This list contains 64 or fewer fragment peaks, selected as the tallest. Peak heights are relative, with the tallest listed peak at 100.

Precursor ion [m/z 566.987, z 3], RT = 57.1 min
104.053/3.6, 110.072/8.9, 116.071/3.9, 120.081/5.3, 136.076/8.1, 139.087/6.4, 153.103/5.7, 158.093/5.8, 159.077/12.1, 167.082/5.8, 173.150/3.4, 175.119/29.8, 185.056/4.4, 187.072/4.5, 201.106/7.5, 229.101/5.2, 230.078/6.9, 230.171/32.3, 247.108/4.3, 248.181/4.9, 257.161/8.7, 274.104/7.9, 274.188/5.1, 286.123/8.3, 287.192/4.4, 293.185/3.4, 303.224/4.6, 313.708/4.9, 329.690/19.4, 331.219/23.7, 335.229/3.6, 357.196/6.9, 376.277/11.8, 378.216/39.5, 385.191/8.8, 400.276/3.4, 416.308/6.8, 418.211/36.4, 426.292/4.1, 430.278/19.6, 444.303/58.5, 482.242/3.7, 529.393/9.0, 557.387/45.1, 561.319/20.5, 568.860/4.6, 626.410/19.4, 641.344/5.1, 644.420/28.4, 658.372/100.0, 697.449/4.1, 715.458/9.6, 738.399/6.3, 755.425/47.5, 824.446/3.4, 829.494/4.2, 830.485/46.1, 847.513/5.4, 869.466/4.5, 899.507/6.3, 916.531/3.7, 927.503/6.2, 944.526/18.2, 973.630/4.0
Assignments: 175.119 -> y1 | 274.188 -> y2 | 430.278 -> y4 | 561.319 -> y5 | 658.372 -> y6 | 329.690 -> y6++ | 755.425 -> y7 | 378.216 -> y7++ | 869.466 -> y8 | 331.219 -> b1 | 444.303 -> b2 | 557.387 -> b3 | 644.420 -> b4 | 715.458 -> b5 | 830.485 -> b6 | 944.526 -> b7 | 158.093 -> y1-NH3 | 257.161 -> y2-NH3 | 641.344 -> y6-NH3 | 738.399 -> y7-NH3 | 426.292 -> b2-H2O | 626.410 -> b4-H2O | 697.449 -> b5-H2O | 927.503 -> b7-NH3 | 303.224 -> a1 | 416.308 -> a2 | 529.393 -> a3 | 916.531 -> a7 | 159.077 -> SA internal | 187.072 -> AD internal | 201.106 -> PM-CO internal | 229.101 -> PM internal | 230.078 -> DN internal | 274.104 -> SAD internal | 286.123 -> PMG internal | 385.191 -> PMGV internal | 482.242 -> PPMGV internal | 104.053 -> immonium M | 230.171 -> whole tag
Hits:
1) (tmt)-TLISADNPPMGVVR, probability 99%
Matched intensity: 81%
Bond coverage: 12 of 13
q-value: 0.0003
Source protein: IQ motif containing GTPase activating protein 1 (IQGAP1, A0A669CD18)
Species: Oreochromis niloticus
Observed mass: 1697.939 Da
Order not shown by the fragments: G11-V12

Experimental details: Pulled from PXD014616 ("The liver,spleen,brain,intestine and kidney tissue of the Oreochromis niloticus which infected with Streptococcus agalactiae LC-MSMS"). The sample was prepared from Oreochromis niloticus niloticus. Recorded for this sample: fraction: 5. The protein sample was treated with trypsin for digestion. MS/MS on Q Exactive, fragmentation by HCD.